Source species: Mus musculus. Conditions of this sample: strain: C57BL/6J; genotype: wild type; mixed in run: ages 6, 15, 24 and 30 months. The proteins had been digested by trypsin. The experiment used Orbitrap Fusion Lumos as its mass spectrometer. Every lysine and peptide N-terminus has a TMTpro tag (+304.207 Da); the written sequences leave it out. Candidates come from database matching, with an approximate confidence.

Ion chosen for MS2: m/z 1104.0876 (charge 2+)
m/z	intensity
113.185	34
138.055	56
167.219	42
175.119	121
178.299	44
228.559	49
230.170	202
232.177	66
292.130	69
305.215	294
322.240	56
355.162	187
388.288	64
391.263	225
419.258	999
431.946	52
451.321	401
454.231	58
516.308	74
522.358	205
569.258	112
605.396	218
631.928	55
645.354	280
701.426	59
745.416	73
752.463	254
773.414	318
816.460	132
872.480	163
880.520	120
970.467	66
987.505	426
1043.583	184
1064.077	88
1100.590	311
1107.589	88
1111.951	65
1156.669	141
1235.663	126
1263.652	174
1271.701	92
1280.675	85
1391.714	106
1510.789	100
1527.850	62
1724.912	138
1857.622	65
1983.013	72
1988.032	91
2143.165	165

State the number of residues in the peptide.
13 amino acid residues.

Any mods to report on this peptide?
Yes, it has oxidation on M11.

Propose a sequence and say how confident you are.
- NPEQVDLYQFM[+15.9949]AK, probability 99%

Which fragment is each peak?
292.130 (internal YQ) | 305.215 (tag ion) | 355.162 (internal PEQ) | 391.263 (a(1)) | 419.258 (b(1)) | 451.321 (y(1)) | 454.231 (internal PEQV) | 516.308 (b(2)) | 522.358 (y(2)) | 569.258 (internal PEQVD) | 605.396 (y(3)-CH4SO) | 645.354 (b(3)) | 745.416 (a(4)) | 752.463 (y(4)-CH4SO) | 773.414 (b(4)) | 816.460 (y(4)) | 872.480 (b(5)) | 880.520 (y(5)-CH4SO) | 987.505 (b(6)) | 1043.583 (y(6)-CH4SO) | 1100.590 (b(7)) | 1107.589 (y(6)) | 1156.669 (y(7)-CH4SO) | 1235.663 (a(8)) | 1263.652 (b(8)) | 1271.701 (y(8)-CH4SO) | 1391.714 (b(9)) | 1724.912 (y(12)-CH4SO)

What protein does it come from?
Methionine--tRNA ligase, cytoplasmic (Mars1, Q68FL6), residues 544 to 556.

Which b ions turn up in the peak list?
b1, b2, b3, b4, b5, b6, b7, b8 and b9.

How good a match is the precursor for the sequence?
Calc. m/z 1104.0867, error +0.8 ppm.

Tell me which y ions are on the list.
y1, y2, y4 and y6.